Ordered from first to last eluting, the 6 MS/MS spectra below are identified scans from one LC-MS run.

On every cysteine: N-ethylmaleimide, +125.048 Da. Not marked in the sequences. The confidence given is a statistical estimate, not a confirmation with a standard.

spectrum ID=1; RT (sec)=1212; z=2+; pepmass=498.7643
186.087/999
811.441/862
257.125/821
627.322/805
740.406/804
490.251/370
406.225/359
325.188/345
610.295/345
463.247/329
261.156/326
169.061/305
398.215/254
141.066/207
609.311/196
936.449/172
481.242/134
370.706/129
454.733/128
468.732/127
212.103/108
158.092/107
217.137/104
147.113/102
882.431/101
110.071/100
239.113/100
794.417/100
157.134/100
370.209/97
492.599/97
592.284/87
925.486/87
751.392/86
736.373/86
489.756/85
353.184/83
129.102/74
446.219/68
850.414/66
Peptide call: ANALQTHNK
Conf.: very strong
Not ruled out: nothing close
Identified fragments:
Imm-H 110.07
y1-H2O 129.10
y1 147.11
a2 158.09
b2-NH3 169.06
b2 186.09
b3-H2O 239.11
b3 257.13
y2 261.16
b4-NH3 353.18
b4 370.21
y6(2+) 370.71
y3 398.22
y7(2+) 406.23
y8-NH3(2+) 454.73
y8(2+) 463.25
b5-NH3 481.24
precursor-H2O(2+) 489.76
precursor-NH3(2+) 490.25
y5-H2O 609.31
y5-NH3 610.30
y5 627.32
b7 736.37
y6 740.41
y7-NH3 794.42
y7 811.44
b8 850.41
y8 925.49

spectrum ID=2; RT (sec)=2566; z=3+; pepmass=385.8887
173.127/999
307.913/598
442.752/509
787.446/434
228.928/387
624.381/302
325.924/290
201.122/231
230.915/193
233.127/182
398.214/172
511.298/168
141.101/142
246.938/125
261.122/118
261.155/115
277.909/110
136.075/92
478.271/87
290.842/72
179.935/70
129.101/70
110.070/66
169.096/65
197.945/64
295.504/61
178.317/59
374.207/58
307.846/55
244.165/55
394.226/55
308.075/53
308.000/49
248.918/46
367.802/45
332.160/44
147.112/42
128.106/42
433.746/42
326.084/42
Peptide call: SIAPYIIHGGK
Conf.: very strong
Not ruled out: nothing close
Identified fragments:
Imm-H 110.07
y1-H2O 129.10
Imm-Y 136.08
int AP-CO 141.10
y1 147.11
int AP 169.10
a2 173.13
b2 201.12
int PY-CO 233.13
a3 244.17
int PY 261.12
y3 261.16
y8(3+) 295.50
int APY 332.16
int PYI 374.21
y7(2+) 394.23
y4 398.21
y8(2+) 442.75
y9(2+) 478.27
y5 511.30
y6 624.38
y7 787.45

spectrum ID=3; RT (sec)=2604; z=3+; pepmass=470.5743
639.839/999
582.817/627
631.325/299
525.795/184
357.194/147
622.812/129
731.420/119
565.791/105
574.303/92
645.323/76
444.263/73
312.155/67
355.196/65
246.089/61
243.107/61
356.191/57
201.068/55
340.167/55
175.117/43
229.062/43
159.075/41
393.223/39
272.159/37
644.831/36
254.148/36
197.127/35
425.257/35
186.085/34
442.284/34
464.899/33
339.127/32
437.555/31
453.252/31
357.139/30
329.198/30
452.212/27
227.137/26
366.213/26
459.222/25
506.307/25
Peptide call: MNNYRPQLFAR
Conf.: very strong
Not ruled out: nothing close
Identified fragments:
y1 175.12
b2-NH3 229.06
b2 246.09
y6(2+) 366.21
y3 393.22
y7(2+) 444.26
precursor-NH3(3+) 464.90
y4 506.31
y8(2+) 525.80
y9-NH3(2+) 574.30
y9(2+) 582.82
y10-NH3(2+) 631.33
y10(2+) 639.84
y6 731.42

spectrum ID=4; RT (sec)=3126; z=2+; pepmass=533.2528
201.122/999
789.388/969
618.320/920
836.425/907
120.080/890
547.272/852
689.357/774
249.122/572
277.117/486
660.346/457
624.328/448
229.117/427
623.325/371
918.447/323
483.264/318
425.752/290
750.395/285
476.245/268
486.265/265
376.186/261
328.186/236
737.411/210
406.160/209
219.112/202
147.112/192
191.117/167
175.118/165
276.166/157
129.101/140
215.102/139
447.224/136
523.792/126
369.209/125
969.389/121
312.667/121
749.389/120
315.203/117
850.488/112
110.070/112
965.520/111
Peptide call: FEELGWER
Conf.: very strong
Not ruled out: nothing close
Identified fragments:
Imm-F 120.08
y1 175.12
a2 249.12
b2 277.12
b3 406.16
y5 660.35
y6 789.39

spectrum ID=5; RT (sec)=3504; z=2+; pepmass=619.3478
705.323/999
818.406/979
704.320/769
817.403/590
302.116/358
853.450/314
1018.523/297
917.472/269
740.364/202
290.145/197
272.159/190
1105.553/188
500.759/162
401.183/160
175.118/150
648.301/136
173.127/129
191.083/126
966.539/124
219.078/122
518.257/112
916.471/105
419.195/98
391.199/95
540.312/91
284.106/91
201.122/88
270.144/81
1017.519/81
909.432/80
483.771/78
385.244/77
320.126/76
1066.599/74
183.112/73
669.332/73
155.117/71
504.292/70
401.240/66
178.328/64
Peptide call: SALILANHAAEK
Conf.: strong
Not ruled out: nothing close
Identified fragments:
b3 272.16
b4 385.24
y9(2+) 483.77
y10(2+) 540.31
y6 669.33
y7 740.36
y8 853.45
y9 966.54

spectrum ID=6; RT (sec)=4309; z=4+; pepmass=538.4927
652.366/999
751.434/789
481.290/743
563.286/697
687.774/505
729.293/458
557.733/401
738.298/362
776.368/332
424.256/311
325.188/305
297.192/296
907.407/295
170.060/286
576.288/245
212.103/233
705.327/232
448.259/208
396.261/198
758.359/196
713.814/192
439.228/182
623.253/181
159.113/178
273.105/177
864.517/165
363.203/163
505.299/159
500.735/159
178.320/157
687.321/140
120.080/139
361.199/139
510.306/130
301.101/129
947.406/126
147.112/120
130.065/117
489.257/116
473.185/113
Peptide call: AFEEHYHEAMETIDGMLK
Conf.: strong
Not ruled out: nothing close
Identified fragments:
Imm-F 120.08
y1 147.11
y4 448.26
b9(2+) 557.73
y5 563.29
b10(2+) 623.25
b11(2+) 687.77
b12-H2O(2+) 729.29
b12(2+) 738.30

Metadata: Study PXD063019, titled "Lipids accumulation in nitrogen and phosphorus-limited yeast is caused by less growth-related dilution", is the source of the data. Organisms in this study: Yarrowia lipolytica and Rhodotorula toruloides. The sample: strain: IFO0880; material: cells; method: label-free data-dependent acquisition, Orbitrap Fusion Lumos. Digestion was done with trypsin. Fragmentation was done with HCD.